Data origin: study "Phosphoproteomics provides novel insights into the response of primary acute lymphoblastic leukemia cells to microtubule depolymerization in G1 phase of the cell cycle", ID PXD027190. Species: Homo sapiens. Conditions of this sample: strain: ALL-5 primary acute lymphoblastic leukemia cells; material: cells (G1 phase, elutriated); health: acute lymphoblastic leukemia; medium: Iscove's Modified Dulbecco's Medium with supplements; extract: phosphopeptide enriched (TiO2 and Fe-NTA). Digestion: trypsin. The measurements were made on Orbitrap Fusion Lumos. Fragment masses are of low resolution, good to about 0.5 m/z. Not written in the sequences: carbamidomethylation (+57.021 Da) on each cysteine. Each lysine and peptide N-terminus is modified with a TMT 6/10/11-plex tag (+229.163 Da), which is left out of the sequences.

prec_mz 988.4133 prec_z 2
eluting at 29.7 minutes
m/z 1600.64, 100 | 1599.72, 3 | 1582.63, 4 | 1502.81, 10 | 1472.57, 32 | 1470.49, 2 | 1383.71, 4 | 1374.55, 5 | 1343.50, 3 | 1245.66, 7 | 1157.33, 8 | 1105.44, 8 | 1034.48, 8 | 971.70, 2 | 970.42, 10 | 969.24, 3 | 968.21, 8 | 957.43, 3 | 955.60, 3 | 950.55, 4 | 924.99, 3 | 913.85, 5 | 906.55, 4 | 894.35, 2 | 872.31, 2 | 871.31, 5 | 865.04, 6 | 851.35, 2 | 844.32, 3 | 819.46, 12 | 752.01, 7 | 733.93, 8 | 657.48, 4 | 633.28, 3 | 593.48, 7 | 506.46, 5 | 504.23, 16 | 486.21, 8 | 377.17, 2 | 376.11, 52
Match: FESPESQAS[Phospho]AEQPEM
Certainty: high
PTMs: phosphorylation on S9 | Elemental formula: C77[13C]4H124N18[15N]O34PS | Calculated monoisotopic mass: 1974.8121 Da | Mass error: -0.0 ppm | Explained intensity: 79% | Bonds covered: 9 of 14 | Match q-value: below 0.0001 | Measured neutral mass: 1974.812 Da | Stretches of unproven order: F1-E2, P4-E5, S9-A10, P13-M15
Labelled peaks: {"y3": 376.11, "y4-H2O": 486.21, "y4": 504.23, "b2": 506.46, "b3": 593.48, "y5": 633.28, "b5": 819.46, "y8-H3PO4": 844.32, "y7": 871.31, "y7 M+1": 872.31, "b6": 906.55, "b7": 1034.48, "b8": 1105.44, "y10": 1157.33, "b10-H3PO4": 1245.66, "b10": 1343.50, "b11-H3PO4": 1374.55, "y12": 1383.71, "y13": 1470.49, "b11": 1472.57, "b12-H3PO4": 1502.81, "b12": 1600.64}